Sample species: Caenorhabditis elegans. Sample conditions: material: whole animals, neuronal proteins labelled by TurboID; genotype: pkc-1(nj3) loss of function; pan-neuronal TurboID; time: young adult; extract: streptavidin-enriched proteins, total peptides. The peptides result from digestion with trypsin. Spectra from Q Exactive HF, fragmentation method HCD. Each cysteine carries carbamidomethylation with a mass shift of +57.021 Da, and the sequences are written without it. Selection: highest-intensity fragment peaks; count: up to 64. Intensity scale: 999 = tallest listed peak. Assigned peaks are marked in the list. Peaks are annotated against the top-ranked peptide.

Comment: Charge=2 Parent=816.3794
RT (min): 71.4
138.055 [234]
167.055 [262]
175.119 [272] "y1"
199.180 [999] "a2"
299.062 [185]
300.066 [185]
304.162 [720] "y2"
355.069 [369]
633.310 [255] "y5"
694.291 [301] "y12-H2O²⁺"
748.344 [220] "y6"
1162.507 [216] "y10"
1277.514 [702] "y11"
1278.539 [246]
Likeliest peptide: LIQDGDNQDLTDER, probability 0.90
PTMs: none
Molecular formula: C65H106N20O29
Mass error: +0.5 ppm
Source protein: Probable acyl-coenzyme A oxidase acox-1.5 (acox-1.5, P34355)
Protein's organism: Caenorhabditis elegans
Measured neutral mass: 1630.744 Da
Residues the ladder does not order: L1-Q3, G5-Q8, L10-D12